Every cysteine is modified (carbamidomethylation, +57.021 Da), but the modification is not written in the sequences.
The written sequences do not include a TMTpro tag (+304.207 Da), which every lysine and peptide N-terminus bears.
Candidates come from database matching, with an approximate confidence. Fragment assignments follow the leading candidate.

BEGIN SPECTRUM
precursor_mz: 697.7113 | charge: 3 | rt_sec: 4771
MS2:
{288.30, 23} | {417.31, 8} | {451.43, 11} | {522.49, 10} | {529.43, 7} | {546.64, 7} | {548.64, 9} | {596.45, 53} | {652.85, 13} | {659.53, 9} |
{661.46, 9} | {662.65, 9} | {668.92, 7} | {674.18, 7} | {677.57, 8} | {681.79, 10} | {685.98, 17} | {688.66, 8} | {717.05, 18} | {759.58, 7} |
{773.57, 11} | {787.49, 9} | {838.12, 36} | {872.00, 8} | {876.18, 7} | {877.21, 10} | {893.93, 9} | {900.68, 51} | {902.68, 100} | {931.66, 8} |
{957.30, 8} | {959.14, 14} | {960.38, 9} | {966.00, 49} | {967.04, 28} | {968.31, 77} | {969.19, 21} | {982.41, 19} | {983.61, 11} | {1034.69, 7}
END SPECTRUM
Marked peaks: {"y2+": 288.30, "y3+": 417.31, "b7++": 596.45, "b8++": 652.85, "y5+": 659.53, "b9++": 717.05, "b10++": 773.57, "y6+": 787.49, "b11++": 838.12, "y7+": 900.68, "b12++": 902.68, "b13++": 959.14}
ID: NMIREQDLQLEELR
P(correct): 0.99
Modified residues: only the fixed ones
Calculated monoisotopic mass: 2090.1115 Da
From protein: General vesicular transport factor p115 (USO1, O60763)
Location: 657-670
Measured neutral mass: 2090.112 Da
Order taken from the database: N1-D7

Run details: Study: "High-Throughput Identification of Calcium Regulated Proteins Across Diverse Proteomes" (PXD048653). The sample was obtained from Homo sapiens. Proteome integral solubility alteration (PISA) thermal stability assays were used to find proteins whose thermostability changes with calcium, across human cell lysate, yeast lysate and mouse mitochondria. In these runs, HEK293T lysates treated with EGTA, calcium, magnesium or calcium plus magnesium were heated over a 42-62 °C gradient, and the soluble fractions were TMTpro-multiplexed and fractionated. Sample details: strain: HEK293T; material: cell lysate, soluble fraction after heating; treatment: thermal gradient 42-62 °C (PISA). For digestion, trypsin was used. How were the spectra acquired? On Orbitrap Eclipse, using CID. MS2 resolution: low (0.5 m/z tolerance).